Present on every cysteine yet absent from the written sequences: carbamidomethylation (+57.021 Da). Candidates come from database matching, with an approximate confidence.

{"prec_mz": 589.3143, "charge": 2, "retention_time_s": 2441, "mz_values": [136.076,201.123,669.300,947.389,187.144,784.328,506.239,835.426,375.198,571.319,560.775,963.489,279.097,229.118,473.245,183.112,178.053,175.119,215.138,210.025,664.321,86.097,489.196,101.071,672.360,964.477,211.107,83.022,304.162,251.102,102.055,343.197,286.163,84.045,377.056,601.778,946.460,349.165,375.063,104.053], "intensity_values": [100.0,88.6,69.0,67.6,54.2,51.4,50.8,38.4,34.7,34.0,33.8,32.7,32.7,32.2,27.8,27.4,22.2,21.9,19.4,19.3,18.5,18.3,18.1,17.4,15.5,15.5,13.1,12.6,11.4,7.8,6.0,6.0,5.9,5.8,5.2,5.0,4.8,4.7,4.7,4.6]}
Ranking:
  TIQYTPLADR | 99%
Formula: C52H84N14O17 | Calculated monoisotopic mass: 1176.6139 Da | Matched intensity: 38% | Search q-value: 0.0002 | Taxon: Synechocystis sp. | Neutral mass: 1176.614 Da
Assigned peaks: 84.045 -> imm(Q-NH3); 86.097 -> imm(L/I); 101.071 -> imm(Q); 136.076 -> imm(Y); 175.119 -> y1; 187.144 -> a2; 215.138 -> b2; 286.163 -> y5++; 343.197 -> b3; 473.245 -> y8-H2O++; 571.319 -> y5; 672.360 -> y6; 835.426 -> y7; 946.460 -> y8-NH3; 963.489 -> y8
Apparently also in the isolation window: EVYDYMAER/2 at m/z 588.26, with 229.118 -> b2; 304.162 -> y2; 375.198 -> y3; 506.239 -> y4; 669.300 -> y5; 784.328 -> y6; 947.389 -> y7

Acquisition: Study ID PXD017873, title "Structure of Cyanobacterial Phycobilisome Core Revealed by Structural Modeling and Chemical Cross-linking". Organism of origin: Synechocystis sp. PCC 6803 substr. GT-S. Recorded for this sample: treatment: BS3 chemical cross-linking. Digestion enzyme: trypsin. Instrument used: Q Exactive HF.